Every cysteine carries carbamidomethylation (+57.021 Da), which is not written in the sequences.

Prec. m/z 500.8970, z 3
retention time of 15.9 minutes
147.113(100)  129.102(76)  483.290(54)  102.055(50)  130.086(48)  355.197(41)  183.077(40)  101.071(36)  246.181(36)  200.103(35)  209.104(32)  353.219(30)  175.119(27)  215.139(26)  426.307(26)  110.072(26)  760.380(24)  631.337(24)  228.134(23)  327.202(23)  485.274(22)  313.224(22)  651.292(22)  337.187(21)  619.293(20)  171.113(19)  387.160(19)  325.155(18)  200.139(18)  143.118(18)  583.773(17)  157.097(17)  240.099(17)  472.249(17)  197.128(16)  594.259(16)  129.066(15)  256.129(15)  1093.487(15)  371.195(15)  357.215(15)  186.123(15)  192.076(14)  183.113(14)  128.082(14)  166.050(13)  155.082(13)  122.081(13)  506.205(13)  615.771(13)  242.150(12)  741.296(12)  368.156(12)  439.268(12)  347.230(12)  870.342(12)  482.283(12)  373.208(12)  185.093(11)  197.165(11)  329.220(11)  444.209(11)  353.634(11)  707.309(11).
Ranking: {"AQAHGEM(ox)EEQQVK": "99%"}
Mods: oxidation on M7; Chemical formula: C60H97N19O24S; Monoisotopic mass: 1499.6675 Da; Matched intensity: 46%; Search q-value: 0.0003; Measured neutral mass: 1499.669 Da; Order not fixed by the main ion series: A1-Q2, G5-E6, E9-Q11
What each peak is:
ion	m/z
immonium Q	101.071
immonium E	102.055
immonium H	110.072
y1-H2O	129.102
y1-NH3	130.086
y1	147.113
b2-NH3	183.077
b2	200.103
y2	246.181
y3-NH3	357.215
y4-NH3	485.274
y10-CH4SO++	583.773
b6	594.259
y10++	615.771
y11-CH4SO++	619.293
y5	631.337
y11++	651.292
b7	741.296
y6	760.380
b8	870.342
y9	1093.487

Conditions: In terms of species, the sample is from Marchantia polymorpha. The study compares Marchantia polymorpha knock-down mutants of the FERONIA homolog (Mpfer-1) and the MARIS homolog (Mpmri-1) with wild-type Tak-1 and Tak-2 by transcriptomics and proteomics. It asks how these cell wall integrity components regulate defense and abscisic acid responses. Experimental condition: run type: fraction series; material: thallus with rhizoids; pooled conditions: Tak-1, Tak-2, Mpfer-1, Mpmri-1; extract: strong cation exchange fractionation; fraction: SCX fraction 6. Digestion enzyme: trypsin. Fragment spectra were generated by HCD and measured on Q Exactive Plus.